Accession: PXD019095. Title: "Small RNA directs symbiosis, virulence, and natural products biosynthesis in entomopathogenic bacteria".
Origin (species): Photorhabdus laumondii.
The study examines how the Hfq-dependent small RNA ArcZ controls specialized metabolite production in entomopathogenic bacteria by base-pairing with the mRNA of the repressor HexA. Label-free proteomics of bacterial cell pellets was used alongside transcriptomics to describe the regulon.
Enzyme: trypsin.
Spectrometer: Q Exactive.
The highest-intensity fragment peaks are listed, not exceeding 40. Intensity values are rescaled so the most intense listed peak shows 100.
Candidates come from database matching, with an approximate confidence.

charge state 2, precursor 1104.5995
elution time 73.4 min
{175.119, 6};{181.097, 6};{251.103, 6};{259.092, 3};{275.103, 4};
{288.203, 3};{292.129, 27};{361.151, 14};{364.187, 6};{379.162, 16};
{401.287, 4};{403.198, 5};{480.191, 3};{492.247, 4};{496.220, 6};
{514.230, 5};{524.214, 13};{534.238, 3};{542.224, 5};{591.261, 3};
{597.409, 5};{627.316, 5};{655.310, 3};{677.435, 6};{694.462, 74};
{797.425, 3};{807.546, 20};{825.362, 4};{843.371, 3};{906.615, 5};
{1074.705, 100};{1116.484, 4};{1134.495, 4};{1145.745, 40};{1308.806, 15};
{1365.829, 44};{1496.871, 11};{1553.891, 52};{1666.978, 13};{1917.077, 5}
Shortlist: {"YQSYIGMGYAPAVLPPVILR": 0.99}
Error: +1.4 ppm; Matched intensity: 95%; From protein: Glycine dehydrogenase (decarboxylating) (gcvP, Q7N199); Protein's organism: Photorhabdus laumondii; Neutral mass: 2207.184 Da
Annotation: y10 (1074.705); y6 (694.462); y15 (1553.891); y13 (1365.829); y11 (1145.745); b2 (292.129); y7 (807.546); b3 (379.162); y12 (1308.806); b3-H2O (361.151); b4-H2O (524.214); y16 (1666.978); y14 (1496.871); int. SY (251.103); int. SYI (364.187); y6-NH3 (677.435); y1 (175.119); a5 (627.316); b4 (542.224); y8 (906.615); y5 (597.409); a4 (514.230); y18 (1917.077); int. YAPA (403.198); b7-H2O (825.362); y3 (401.287); b2-NH3 (275.103); b10 (1134.495); b10-H2O (1116.484); int. QSYI (492.247); b7 (843.371); b5 (655.310); y2 (288.203)